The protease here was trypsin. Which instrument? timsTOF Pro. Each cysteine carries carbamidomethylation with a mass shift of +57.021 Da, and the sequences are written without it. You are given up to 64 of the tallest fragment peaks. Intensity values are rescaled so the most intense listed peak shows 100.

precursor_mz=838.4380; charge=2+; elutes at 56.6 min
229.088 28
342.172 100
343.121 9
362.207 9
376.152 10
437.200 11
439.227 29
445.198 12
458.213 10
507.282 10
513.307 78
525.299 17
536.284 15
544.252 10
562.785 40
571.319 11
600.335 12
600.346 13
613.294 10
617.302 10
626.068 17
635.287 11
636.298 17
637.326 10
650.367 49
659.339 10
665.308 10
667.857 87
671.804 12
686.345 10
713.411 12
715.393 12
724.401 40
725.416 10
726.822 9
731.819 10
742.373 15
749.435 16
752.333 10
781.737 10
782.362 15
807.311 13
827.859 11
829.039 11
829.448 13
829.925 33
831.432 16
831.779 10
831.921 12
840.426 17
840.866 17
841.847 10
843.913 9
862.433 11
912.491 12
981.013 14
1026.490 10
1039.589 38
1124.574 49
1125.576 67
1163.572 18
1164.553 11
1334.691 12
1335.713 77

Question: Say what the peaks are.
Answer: 513.307 -> y4; 650.367 -> y5 +H; 749.435 -> y6 +V; 912.491 -> y7 +Y; 1124.574 -> y9 +PD; 562.785 -> y9++; 1334.691 -> y11 +PL; 667.857 -> y11++; 724.401 -> y12++ +L; 229.088 -> b2 +NN; 342.172 -> b3 +L; 439.227 -> b4 +P; 1163.572 -> b10; 659.339 -> y11-NH3++; 715.393 -> y12-H2O++; 686.345 -> b12-NH3++; 742.373 -> b13-H2O++; 829.448 -> parent-H2O++; 829.925 -> parent-NH3++; 1125.576 -> y9 isotope

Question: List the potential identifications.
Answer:
1. NNLPLPDYVHPQLR, 0.99

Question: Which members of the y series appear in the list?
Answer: y4, y5, y6, y7, y9, y11 and y12.

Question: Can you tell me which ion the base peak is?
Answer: Ion: b3. m/z: 342.172. Corresponds to the first 3 residues (NNL), charge 1+.